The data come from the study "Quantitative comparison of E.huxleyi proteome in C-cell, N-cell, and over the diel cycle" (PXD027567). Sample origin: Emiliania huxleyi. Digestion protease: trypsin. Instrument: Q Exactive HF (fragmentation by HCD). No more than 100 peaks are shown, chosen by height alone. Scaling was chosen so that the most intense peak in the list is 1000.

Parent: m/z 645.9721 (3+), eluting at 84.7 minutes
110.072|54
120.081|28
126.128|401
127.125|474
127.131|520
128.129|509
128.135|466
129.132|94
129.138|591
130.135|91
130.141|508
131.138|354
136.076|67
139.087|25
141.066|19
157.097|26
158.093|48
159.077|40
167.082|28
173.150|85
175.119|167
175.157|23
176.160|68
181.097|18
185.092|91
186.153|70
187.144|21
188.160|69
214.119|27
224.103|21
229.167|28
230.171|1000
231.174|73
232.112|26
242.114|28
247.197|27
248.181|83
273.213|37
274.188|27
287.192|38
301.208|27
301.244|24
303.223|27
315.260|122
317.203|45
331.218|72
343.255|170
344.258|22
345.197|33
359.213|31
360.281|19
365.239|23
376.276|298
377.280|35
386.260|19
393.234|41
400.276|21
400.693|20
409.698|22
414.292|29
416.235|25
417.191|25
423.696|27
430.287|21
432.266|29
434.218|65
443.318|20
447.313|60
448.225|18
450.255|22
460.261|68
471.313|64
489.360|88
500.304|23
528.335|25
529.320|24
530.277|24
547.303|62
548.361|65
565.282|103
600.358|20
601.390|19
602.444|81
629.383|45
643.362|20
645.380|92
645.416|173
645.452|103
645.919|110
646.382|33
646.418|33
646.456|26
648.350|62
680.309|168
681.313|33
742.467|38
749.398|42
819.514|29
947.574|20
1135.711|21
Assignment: [TMT6plex]-YGDDM[Oxidation]TGTTTTLC[Carbamidomethyl]VR (confidence 0.99)
Mods: a TMT 6/10/11-plex tag on the N-terminus, oxidation on M5 and carbamidomethylation on C13
Elemental formula: C76[13C]4H131N20[15N]O30S2
Monoisotopic mass: 1934.8917 Da
Precursor error: +1.4 ppm
Matched intensity: 64%
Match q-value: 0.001
Fragment ions: reporter 126.128; reporter 127.125; reporter 127.131; reporter 128.129; reporter 128.135; reporter 129.132; reporter 129.138; reporter 130.135; reporter 130.141; reporter 131.138; imm Y 136.076; y1-NH3 158.093; y1 175.119; tag ion 230.171; tag ion 13C 231.174; y2 274.188; a1 365.239; b1 393.234; y3-NH3 417.191; y3 434.218; b2 450.255; y4-NH3 530.277; y4 547.303; b3 565.282; y5 648.350; b4 680.309; b4 13C 681.313; y6 749.398
Probably co-isolated: [TMT6plex]-LQGTLTAK[TMT6plex]/2 at m/z 645.41, with y1 376.276; y2 447.313; b2 471.313; b3 528.335; y3 548.361; b4 629.383; b5 742.467; y6 819.514; y7 947.574